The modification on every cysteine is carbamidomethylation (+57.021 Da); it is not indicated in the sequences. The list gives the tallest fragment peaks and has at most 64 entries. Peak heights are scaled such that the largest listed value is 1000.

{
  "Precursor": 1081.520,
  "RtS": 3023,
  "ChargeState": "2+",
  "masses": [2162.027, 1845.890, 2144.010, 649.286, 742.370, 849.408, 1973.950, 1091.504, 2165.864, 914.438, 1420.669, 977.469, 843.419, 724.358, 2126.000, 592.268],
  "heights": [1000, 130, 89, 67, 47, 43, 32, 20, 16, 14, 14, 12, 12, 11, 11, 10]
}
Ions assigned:
592.268 y_5
649.286 y_6 +G
849.408 y_8 +SL
977.469 y_9 +Q
1091.504 y_10 +N
1420.669 y_13 +TDI
1845.890 y_17
1973.950 y_18 +Q
742.370 b_7
843.419 b_8 +T
914.438 y_17-18(2+)
724.358 b_7-18
2162.027 precursor
Assignment: STQPNTLTDINQSLGTDNSR
Assignment confidence: highly likely
Mods: none | Formula: C86H144N28O37 | Explained intensity: 92% | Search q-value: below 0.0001 | Neutral mass: 2161.025 Da | Order taken from the database: S1-T2, P4-L7, D9-I10, S13-L14, T16-R20

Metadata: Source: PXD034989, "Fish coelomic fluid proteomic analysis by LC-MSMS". The sample was digested using trypsin. Instrument of acquisition: timsTOF Pro.